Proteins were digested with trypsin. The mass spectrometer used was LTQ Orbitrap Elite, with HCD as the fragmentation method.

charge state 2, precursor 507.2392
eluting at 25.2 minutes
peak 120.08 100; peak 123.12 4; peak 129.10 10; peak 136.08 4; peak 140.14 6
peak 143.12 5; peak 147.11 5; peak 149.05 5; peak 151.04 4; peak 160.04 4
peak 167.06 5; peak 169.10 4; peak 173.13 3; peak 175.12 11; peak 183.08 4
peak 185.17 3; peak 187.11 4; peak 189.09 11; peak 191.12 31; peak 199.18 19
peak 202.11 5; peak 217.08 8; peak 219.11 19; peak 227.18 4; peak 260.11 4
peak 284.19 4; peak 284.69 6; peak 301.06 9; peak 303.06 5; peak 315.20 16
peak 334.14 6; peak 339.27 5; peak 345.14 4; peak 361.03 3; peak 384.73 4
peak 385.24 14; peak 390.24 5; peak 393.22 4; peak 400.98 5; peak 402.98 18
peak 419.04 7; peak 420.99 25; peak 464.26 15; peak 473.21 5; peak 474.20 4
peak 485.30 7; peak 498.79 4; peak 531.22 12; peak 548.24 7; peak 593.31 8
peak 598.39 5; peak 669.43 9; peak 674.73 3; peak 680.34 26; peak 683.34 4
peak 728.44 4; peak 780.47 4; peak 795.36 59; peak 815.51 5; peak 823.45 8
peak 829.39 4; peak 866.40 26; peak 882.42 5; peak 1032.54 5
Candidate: FADSEAAFR (very strong)
Formula: C45H64N12O15
Precursor mass error: +2.4 ppm
Share of listed intensity explained: 50%
Bonds covered: 7 of 8
Measured neutral mass: 1012.464 Da
Order not fixed by the main ion series: A7-F8
Ion assignments: imm. F 120.08 | y(1) 175.12 | SE-CO internal 189.09 | a(2) 191.12 | SE internal 217.08 | b(2) 219.11 | b(3) 334.14 | y(3) 393.22 | y(4) 464.26 | y(5) 593.31 | y(6) 680.34 | y(7) 795.36 | y(8) 866.40